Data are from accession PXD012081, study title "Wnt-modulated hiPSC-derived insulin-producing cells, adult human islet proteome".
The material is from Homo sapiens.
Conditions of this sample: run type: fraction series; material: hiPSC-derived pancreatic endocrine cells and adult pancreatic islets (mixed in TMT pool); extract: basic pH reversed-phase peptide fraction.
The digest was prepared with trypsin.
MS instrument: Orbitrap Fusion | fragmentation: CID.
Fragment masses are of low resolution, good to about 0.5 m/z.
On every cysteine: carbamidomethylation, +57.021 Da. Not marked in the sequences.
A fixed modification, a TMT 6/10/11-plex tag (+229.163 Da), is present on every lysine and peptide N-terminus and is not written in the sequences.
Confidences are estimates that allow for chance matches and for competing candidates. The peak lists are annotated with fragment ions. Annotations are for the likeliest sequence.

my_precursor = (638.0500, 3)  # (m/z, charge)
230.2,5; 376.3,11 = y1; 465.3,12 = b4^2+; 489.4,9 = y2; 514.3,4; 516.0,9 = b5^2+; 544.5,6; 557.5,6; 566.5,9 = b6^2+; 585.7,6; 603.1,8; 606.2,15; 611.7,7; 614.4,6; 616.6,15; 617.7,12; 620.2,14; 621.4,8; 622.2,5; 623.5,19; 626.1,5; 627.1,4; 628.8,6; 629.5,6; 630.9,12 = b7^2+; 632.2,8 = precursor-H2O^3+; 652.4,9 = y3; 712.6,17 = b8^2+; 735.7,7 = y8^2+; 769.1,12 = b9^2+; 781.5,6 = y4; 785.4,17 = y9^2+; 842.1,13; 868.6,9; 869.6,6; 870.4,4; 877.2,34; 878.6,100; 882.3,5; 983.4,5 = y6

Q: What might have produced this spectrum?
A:
#1 NVKETTEYLK	99%

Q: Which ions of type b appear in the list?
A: b4, b5, b6, b7, b8 and b9.

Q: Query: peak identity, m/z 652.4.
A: That's y3 at m/z 652.4, in other words the last 3 residues (YLK), charge 1+.

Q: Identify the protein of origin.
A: Utrophin (UTRN, P46939), residues 2412 to 2421.

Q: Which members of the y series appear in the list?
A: y1, y2, y3, y4, y6, y8 and y9.